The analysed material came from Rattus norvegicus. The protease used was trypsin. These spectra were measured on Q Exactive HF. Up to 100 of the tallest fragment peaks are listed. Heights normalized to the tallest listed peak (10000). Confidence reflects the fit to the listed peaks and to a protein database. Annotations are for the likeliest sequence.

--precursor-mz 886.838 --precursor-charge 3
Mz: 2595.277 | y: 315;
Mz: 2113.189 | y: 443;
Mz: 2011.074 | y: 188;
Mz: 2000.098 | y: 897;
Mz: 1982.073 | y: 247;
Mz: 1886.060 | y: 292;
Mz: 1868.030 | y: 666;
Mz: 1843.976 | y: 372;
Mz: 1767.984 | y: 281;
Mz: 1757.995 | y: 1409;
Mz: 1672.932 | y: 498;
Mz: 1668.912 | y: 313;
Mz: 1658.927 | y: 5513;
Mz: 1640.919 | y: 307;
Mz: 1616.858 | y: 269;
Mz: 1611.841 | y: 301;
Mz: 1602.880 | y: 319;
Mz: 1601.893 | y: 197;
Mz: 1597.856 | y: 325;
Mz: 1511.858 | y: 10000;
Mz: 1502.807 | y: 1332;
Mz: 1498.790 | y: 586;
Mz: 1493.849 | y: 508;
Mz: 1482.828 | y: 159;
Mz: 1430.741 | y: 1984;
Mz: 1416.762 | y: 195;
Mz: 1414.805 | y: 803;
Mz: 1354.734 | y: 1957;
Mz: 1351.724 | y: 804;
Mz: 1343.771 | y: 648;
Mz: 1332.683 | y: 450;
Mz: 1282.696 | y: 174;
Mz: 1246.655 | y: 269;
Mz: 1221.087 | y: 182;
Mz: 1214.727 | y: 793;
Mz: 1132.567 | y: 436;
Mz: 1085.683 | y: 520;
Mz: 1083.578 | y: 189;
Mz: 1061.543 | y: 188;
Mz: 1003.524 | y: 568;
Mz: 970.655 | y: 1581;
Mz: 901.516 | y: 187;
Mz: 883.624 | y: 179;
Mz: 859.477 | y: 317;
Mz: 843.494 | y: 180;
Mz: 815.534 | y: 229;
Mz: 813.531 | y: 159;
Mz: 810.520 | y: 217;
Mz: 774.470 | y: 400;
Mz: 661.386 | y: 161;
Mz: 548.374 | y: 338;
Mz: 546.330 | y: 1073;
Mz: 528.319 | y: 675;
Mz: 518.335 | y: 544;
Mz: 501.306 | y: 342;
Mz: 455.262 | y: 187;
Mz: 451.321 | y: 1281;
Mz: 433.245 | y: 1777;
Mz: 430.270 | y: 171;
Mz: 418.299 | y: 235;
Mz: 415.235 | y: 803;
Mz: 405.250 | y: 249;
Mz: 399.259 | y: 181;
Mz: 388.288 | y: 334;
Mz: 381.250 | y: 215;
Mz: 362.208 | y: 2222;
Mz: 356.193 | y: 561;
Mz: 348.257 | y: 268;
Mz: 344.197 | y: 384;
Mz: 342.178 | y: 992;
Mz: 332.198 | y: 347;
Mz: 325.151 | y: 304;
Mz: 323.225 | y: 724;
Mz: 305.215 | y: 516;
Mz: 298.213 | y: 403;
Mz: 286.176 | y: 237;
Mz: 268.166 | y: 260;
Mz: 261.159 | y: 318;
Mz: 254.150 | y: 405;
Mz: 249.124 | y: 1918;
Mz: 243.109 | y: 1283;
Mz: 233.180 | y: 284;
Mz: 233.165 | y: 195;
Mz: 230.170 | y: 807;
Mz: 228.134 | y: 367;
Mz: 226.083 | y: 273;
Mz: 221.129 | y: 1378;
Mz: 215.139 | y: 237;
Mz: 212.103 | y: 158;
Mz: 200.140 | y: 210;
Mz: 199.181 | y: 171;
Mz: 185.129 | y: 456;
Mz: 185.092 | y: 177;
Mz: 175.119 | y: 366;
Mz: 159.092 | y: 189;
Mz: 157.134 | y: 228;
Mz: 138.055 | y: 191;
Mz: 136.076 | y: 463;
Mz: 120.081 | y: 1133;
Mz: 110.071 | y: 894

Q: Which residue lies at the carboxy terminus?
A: K, lysine.

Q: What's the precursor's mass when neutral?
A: Result 2657.492 Da; calc: (m/z − 1.00728) × 3.

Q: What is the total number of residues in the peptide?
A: Number of residues: 18.

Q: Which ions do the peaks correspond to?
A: {"y1": 451.321, "y2": 883.624, "y3": 970.655, "y4": 1085.683, "y5": 1214.727, "y6": 1343.771, "y7": 1414.805, "y8": 1511.858, "y9": 1658.927, "y10": 1757.995, "y11": 1886.060, "y12": 2000.098, "y13": 2113.189, "b2": 249.124, "b3": 362.208, "b4": 433.245, "b5": 546.330, "b8": 901.516, "y8-H2O": 1493.849, "y9-H2O": 1640.919, "y11-H2O": 1868.030, "y12-H2O": 1982.073, "b3-H2O": 344.197, "b4-H2O": 415.235, "b5-H2O": 528.319, "a2": 221.129, "a4": 405.250, "a5": 518.335, "internal-LA-CO": 157.134, "internal-LA": 185.129, "internal-IN-CO": 200.140, "internal-IN": 228.134, "internal-FL-CO": 233.165, "internal-NQ": 243.109, "internal-FL": 261.159, "internal-LAL": 298.213, "internal-FLA": 332.198, "internal-NQV": 342.178, "internal-INQ": 356.193, "internal-INQV": 455.262, "imm(F)": 120.081, "whole tag": 305.215}

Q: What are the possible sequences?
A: TFLALINQVFPAEEDSK(tmtpro)K(tmtpro)
Estimated probability: 99%